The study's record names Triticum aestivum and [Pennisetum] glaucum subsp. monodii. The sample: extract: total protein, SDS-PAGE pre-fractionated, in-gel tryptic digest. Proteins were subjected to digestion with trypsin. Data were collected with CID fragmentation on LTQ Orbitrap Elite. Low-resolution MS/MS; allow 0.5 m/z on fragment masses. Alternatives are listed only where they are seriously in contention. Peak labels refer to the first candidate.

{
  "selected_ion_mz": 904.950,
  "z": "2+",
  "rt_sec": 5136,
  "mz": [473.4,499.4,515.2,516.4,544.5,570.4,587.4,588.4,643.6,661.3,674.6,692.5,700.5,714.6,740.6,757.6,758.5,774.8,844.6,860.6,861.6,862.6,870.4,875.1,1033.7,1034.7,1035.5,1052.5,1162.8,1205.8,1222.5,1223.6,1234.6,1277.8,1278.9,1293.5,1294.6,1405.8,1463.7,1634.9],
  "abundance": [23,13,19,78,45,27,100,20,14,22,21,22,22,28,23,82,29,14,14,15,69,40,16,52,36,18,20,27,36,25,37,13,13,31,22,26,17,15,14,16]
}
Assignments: 516.4 (y4) | 587.4 (y5) | 700.5 (y6) | 757.6 (y7) | 1033.7 (y9) | 1162.8 (y10) | 1277.8 (y11) | 1405.8 (y12) | 1052.5 (b9) | 1222.5 (b11) | 1293.5 (b12) | 1463.7 (b14) | 1634.9 (b15) | 499.4 (y4-NH3) | 570.4 (y5-NH3) | 740.6 (y7-NH3) | 860.6 (y15-H2O++) | 515.2 (b5-NH3) | 1035.5 (b9-NH3) | 588.4 (y5 13C) | 758.5 (y7 13C) | 1034.7 (y9 13C) | 1223.6 (b11 13C) | 1278.9 (y11 13C) | 1294.6 (b12 13C)
Proposed peptide: AFNAQDEEFGIAGLK[Carbamyl]R
Probability correct: 90%
PTMs: carbamylation on K15
Formula: C79H121N23O26
Calculated monoisotopic mass: 1807.8853 Da
Bond coverage: 10 of 15
Precursor neutral mass: 1807.885 Da